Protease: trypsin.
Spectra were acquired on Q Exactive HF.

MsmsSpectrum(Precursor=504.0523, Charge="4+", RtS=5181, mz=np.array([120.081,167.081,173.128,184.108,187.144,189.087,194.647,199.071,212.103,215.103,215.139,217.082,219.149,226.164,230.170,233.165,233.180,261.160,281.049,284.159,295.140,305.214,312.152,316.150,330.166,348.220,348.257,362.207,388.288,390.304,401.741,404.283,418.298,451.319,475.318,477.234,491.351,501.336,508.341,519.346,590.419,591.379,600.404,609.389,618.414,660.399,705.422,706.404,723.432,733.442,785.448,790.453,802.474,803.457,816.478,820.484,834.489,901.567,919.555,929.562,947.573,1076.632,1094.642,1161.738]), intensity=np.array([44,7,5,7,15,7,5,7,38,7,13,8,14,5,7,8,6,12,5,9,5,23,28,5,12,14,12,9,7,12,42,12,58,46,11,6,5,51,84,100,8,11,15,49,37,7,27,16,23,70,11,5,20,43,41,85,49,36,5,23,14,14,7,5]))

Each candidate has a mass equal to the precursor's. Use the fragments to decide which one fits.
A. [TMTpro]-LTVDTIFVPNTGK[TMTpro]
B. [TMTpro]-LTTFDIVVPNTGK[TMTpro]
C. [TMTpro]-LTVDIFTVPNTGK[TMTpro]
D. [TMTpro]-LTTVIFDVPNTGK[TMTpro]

A: [TMTpro]-LTVDTIFVPNTGK[TMTpro]. For the b and y ions, the match counts are 14 for A, 10 for B, 12 for C and 10 for D.

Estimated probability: 0.99
Peak labels: 120.081 imm. F, 184.108 int PN-CO, 187.144 int TI-CO, 189.087 int DT-CO, 199.071 int DT-H2O, 212.103 int PN, 215.103 int VD, 215.139 int TI, 217.082 int DT, 226.164 y1^2, 233.165 int IF-CO, 261.160 int IF, 305.214 whole tag, 316.150 int TVD, 330.166 int DTI, 362.207 int TIF, 390.304 a1, 401.741 y5-H2O^2, 418.298 b1, 451.319 y1, 477.234 int DTIF, 491.351 a2, 501.336 b2-H2O, 508.341 y2, 519.346 b2, 590.419 a3, 591.379 y3-H2O, 600.404 b3-H2O, 609.389 y3, 618.414 b3, 705.422 y4-H2O, 706.404 y4-NH3, 723.432 y4, 733.442 b4, 802.474 y5-H2O, 803.457 y5-NH3, 816.478 b5-H2O, 820.484 y5, 834.489 b5, 919.555 y6, 929.562 b6-H2O, 947.573 b6, 1076.632 b7-H2O, 1094.642 b7